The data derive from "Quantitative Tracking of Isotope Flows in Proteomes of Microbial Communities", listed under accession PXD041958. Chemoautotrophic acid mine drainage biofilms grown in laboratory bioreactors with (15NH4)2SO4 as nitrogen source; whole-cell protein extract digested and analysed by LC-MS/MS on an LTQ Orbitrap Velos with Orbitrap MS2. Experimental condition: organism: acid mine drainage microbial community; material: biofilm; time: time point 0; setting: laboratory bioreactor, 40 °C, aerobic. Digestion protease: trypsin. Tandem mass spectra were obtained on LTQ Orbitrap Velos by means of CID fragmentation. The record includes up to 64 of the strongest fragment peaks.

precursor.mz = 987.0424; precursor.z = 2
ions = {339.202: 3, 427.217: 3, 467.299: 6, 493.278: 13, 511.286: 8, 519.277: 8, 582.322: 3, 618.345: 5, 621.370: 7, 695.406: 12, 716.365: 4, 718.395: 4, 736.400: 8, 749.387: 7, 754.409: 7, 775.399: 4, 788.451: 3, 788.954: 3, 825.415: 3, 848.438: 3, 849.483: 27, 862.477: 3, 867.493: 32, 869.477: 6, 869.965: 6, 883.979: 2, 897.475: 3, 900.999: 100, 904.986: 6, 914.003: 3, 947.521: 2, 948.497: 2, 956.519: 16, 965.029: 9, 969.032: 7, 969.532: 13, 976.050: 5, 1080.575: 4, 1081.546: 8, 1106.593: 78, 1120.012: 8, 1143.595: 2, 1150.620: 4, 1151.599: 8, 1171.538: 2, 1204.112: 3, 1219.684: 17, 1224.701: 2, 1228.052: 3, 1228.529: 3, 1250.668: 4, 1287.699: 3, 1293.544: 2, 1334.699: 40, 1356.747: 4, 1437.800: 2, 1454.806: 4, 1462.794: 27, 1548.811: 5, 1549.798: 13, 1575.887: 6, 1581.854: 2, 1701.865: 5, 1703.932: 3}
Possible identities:
1) ATPQIKDIPFLMVTAEAK	99%
Bond coverage: 11 of 17
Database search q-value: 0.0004
Observed mass: 1972.070 Da
Ions assigned: 519.277 -> y5, 618.345 -> y6, 749.387 -> y7, 862.477 -> y8, 1106.593 -> y10, 1219.684 -> y11, 1334.699 -> y12, 1462.794 -> y13, 1575.887 -> y14, 788.451 -> y14^2, 1703.932 -> y15, 900.999 -> y16^2, 511.286 -> b5, 754.409 -> b7, 867.493 -> b8, 1224.701 -> b11, 1454.806 -> b13, 493.278 -> b5-H2O, 621.370 -> b6-H2O, 736.400 -> b7-H2O, 849.483 -> b8-H2O, 947.521 -> b9-NH3, 869.965 -> b16-NH3^2, 904.986 -> b17-H2O^2, 339.202 -> PQI internal, 467.299 -> PQIK internal, 582.322 -> PQIKD internal, 695.406 -> PQIKDI internal, 788.954 -> y14^2 13C